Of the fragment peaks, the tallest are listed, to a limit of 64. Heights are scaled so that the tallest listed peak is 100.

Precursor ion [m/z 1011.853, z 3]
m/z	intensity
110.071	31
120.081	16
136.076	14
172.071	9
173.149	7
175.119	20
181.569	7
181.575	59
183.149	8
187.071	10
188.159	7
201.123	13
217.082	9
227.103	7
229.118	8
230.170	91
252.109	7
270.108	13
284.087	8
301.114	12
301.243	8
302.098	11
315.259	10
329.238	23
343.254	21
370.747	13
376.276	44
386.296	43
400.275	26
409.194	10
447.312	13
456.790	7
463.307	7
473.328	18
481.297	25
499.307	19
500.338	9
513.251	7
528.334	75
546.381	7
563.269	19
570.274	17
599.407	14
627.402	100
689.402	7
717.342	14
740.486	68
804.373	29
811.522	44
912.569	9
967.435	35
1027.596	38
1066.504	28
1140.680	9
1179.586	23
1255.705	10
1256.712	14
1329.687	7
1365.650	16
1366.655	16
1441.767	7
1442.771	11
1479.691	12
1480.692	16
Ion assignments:
| m/z | ion |
|---|---|
| 175.119 | y1+ +R |
| 513.251 | y4+ +SHN |
| 570.274 | y5+ +G |
| 717.342 | y6+ +F |
| 804.373 | y7+ +S |
| 967.435 | y8+ +Y |
| 1066.504 | y9+ +V |
| 1179.586 | y10+ +I |
| 1365.650 | y12+ +GE |
| 1479.691 | y13+ +N |
| 329.238 | b1+ +[+229.1629]-V |
| 400.275 | b2+ +A |
| 528.334 | b3+ +Q |
| 627.402 | b4+ +V |
| 740.486 | b5+ +L |
| 811.522 | b6+ +A |
| 912.569 | b7+ +T |
| 1027.596 | b8+ +D |
| 1140.680 | b9+ +L |
| 1255.705 | b10+ +D |
| 1441.767 | b12+ +EG |
| 409.194 | y3-NH3+ |
| 301.243 | a1+ |
| 500.338 | a3+ |
| 599.407 | a4+ |
| 172.071 | NG internal |
| 187.071 | EG internal |
| 201.123 | DL-CO internal |
| 217.082 | TD internal |
| 229.118 | DL internal |
| 252.109 | HN internal |
| 284.087 | DEG-H2O internal |
| 301.114 | NGE internal |
| 302.098 | DEG internal |
| 110.071 | H immonium |
| 120.081 | F immonium |
| 136.076 | Y immonium |
| 230.170 | cleaved tag |
| 1256.712 | b10+ isotope |
| 1366.655 | y12+ isotope |
| 1442.771 | b12+ isotope |
| 1480.692 | y13+ isotope |
Match: [+229.1629]-VAQVLATDLDEGLNGEIVYSFGSHNR, 0.99
Molecular formula: C130[13C]4H210N35[15N]O44
Monoisotopic mass: 3032.5406 Da
Bond coverage: 21 of 25
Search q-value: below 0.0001
Source protein: Protocadherin gamma-C3 (Pcdhgc3, Q91XX1)
Position in protein: 263-288
Protein's organism: Mus musculus
Order not shown by the fragments: E11-G12, G15-E16, S23-N25

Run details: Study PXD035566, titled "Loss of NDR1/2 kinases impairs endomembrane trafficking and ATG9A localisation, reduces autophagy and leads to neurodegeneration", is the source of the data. The sample derives from Mus musculus. The sample: strain: C57BL/6J background; material: hippocampus; time: postnatal day 20; extract: total proteome (phospho-enrichment flow-through), high-pH reversed-phase fraction; tmt mix: 5 control and 5 Ndr1/2 double knockout hippocampi; fraction: high-pH fraction 4. The enzyme used for digestion was trypsin. Instrument: Orbitrap Eclipse, HCD.